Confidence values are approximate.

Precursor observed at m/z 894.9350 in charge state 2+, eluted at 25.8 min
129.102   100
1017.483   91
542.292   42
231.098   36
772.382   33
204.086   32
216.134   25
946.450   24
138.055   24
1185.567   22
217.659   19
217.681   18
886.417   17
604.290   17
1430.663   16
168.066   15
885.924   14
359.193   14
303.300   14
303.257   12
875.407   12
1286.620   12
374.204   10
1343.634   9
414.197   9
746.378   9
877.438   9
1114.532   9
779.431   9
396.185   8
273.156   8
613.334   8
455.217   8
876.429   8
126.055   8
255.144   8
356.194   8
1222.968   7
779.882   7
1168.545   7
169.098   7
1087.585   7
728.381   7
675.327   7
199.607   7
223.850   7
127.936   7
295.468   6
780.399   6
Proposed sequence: KGEGTTTAEAAPATGSKPD (near certain)
Modified residues: none | Formula: C73H121N21O31 | Calculated monoisotopic mass: 1787.8537 Da | Error: +1.0 ppm | Intensity explained: 58% | Backbone bonds with an ion: 11 of 18 | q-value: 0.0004 | Protein's organism: Homo sapiens | Precursor neutral mass: 1787.855 Da
Annotated peaks: b2-NH3 at 169.098, internal SK at 216.134, y2 at 231.098, internal GSK-H2O at 255.144, internal GSK at 273.156, y3 at 359.193, internal TGSK at 374.204, internal PATGS at 414.197, b5-H2O at 455.217, internal PATGSK at 542.292, y6 at 604.290, b7 at 675.327, b8 at 746.378, y8 at 772.382, b17(2+) at 779.882, b9 at 875.407, prec-H2O(2+) at 885.924, prec-NH3(2+) at 886.417, b10 at 946.450, b11 at 1017.483, b12 at 1114.532, b13-NH3 at 1168.545, b13 at 1185.567, b14 at 1286.620, b15 at 1343.634, b16 at 1430.663

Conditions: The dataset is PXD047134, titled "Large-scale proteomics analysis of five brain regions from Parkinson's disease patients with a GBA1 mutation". Sample species: Homo sapiens. Sample conditions: material: brain tissue; clinical group: idiopathic Parkinson's disease. The protease here was trypsin. Fragmentation by HCD; spectra measured on Q Exactive HF.